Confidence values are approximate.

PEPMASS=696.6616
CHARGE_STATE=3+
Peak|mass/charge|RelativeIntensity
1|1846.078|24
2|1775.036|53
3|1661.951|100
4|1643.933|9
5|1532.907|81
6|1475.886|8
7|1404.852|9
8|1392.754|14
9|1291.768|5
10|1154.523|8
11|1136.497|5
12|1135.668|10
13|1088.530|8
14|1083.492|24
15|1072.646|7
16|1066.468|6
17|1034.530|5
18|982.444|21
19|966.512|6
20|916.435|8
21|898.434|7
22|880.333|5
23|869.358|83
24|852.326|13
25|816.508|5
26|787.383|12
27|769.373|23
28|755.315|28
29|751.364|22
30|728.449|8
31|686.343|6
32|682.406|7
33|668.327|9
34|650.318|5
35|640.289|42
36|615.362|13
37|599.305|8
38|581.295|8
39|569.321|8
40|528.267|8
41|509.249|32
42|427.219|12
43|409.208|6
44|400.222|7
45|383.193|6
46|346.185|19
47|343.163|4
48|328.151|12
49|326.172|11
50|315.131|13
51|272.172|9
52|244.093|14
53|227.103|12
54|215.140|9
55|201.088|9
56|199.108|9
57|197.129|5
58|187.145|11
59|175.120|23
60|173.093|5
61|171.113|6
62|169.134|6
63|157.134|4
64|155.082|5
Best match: TPEVTASTFATLNDMYGNR (confidence 99%)
Chemical formula: C89H138N24O32S
Calculated monoisotopic mass: 2086.9630 Da
Share of listed intensity explained: 51%
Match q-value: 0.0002
Protein match: F420-dependent glucose-6-phosphate dehydrogenase (fgd3, A0ABY3YWT6)
Observed mass: 2086.963 Da
Identified fragments: internal-TA-H2O = 155.082 | a2 = 171.113 | internal-TA = 173.093 | y1 = 175.120 | internal-TL-CO = 187.145 | internal-TL-H2O = 197.129 | b2 = 199.108 | internal-TL = 215.140 | internal-PE = 227.103 | internal-PEV = 326.172 | b3 = 328.151 | internal-LND = 343.163 | y3 = 346.185 | internal-ATLN = 400.222 | b4-H2O = 409.208 | b4 = 427.219 | y4 = 509.249 | b5 = 528.267 | b6-H2O = 581.295 | b6 = 599.305 | y5 = 640.289 | b7-H2O = 668.327 | b7 = 686.343 | y6 = 755.315 | b8-H2O = 769.373 | b8 = 787.383 | y7-NH3 = 852.326 | y7 = 869.358 | b9-H2O = 916.435 | y8 = 982.444 | y9-NH3 = 1066.468 | y9 = 1083.492 | b11-H2O = 1088.530 | y10 = 1154.523

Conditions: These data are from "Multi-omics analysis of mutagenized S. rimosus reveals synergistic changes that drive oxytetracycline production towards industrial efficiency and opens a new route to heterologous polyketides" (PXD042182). Species sampled: Streptomyces rimosus subsp. rimosus. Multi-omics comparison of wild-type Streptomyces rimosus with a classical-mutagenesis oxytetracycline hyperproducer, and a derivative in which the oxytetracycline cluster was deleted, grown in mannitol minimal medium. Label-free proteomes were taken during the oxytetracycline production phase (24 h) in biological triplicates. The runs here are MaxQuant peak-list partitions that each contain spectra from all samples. Conditions of this sample: material: cells. The protease here was trypsin. The mass spectrometer was Q Exactive HF. Note that fragments of known charge are reported as if singly charged.